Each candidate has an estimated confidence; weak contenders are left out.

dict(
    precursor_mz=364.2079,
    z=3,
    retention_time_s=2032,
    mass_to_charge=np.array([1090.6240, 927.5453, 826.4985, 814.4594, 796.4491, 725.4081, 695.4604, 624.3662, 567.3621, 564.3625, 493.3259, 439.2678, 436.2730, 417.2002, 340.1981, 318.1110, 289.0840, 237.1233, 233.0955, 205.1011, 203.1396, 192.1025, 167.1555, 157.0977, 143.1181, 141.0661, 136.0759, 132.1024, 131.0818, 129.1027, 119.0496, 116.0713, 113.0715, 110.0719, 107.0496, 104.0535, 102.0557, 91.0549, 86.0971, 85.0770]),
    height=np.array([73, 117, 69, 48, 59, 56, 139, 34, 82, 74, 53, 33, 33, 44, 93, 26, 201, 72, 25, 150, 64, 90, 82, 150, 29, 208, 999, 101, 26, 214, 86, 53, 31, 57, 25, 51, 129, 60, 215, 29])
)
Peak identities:
y1 132.1024
y2 203.1396
y3 340.1981
y4 439.2678
y5 567.3621
y6 695.4604
y7 826.4985
y8 927.5453
a2 237.1233
internal TM-CO 205.1011
internal TM 233.0955
internal KKVH 493.3259
immonium L/I 86.0971
immonium M 104.0535
immonium H 110.0719
immonium Y 136.0759
Likeliest peptide: YTMKKVHAL
Chance of being right: 99%
Chemical formula: C50H83N13O12S | Calculated monoisotopic mass: 1089.6005 Da | Precursor error: +1.3 ppm | Matched intensity: 55% | Cleavages seen: 8 of 8 | From protein: Tissue factor pathway inhibitor (TFPI, P10646) | Observed mass: 1089.602 Da | Order not shown by the fragments: none

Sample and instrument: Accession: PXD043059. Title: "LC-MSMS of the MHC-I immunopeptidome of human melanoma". The origin of the sample is Homo sapiens. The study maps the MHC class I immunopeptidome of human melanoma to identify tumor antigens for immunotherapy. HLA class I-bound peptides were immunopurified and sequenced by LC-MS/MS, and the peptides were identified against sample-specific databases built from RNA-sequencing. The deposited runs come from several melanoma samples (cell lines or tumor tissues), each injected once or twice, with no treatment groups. Conditions of this sample: extract: MHC class I immunoprecipitated peptides. The peptides went into the measurement without being digested by a protease. Measurements were performed with orbitrap as the instrument.